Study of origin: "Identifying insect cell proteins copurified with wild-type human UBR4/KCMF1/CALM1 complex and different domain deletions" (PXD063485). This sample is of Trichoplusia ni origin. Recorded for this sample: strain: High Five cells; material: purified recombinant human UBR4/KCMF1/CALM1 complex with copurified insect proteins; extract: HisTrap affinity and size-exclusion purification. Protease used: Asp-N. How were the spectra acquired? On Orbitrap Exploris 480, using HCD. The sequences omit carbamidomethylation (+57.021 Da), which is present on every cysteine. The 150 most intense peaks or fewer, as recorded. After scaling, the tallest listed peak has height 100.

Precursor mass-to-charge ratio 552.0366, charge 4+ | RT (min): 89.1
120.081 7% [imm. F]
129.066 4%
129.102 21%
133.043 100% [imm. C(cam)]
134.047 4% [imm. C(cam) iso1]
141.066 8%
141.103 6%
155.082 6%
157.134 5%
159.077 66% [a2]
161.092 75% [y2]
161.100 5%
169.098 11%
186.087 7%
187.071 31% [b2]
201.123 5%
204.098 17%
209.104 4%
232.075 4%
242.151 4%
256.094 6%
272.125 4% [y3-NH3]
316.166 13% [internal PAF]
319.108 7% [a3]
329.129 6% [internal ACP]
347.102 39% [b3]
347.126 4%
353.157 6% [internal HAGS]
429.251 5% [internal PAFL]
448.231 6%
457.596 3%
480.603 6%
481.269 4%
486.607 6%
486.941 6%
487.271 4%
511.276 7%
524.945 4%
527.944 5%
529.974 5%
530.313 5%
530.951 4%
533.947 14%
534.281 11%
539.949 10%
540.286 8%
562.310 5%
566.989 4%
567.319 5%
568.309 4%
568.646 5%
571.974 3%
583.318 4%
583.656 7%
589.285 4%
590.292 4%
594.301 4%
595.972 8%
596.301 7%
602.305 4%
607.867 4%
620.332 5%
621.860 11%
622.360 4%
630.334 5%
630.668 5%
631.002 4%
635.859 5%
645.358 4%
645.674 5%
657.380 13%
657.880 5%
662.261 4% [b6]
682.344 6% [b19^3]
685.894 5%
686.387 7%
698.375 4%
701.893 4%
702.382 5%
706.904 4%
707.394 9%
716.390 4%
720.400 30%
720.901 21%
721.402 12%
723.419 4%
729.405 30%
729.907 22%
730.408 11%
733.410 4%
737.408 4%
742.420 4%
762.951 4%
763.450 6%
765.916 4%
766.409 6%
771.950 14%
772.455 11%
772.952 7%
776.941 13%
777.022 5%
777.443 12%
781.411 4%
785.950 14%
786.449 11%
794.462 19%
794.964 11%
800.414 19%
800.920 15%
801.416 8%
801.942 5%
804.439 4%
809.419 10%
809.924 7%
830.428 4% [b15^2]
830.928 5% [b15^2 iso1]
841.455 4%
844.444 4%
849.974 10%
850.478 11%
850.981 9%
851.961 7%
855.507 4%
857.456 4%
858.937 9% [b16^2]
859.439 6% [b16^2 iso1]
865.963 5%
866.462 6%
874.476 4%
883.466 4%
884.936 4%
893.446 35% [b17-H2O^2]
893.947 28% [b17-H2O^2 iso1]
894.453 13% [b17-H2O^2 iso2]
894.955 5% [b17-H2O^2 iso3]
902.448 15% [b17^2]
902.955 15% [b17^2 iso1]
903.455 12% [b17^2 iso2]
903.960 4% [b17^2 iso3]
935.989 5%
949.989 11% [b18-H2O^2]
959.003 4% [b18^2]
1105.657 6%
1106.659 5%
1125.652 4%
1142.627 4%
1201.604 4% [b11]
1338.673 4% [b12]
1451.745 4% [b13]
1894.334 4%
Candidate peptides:
#1 DACPAFLKNALHLHAGSLQAA (90%)
Formula: C97H153N29O28S | Precursor error: +0.6 ppm | Matched intensity: 39% | Bonds covered: 11 of 20 | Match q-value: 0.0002 | Taxon: Trichoplusia ni | Residues the ladder does not order: D1-A2, P4-F6, L7-L11, H14-A15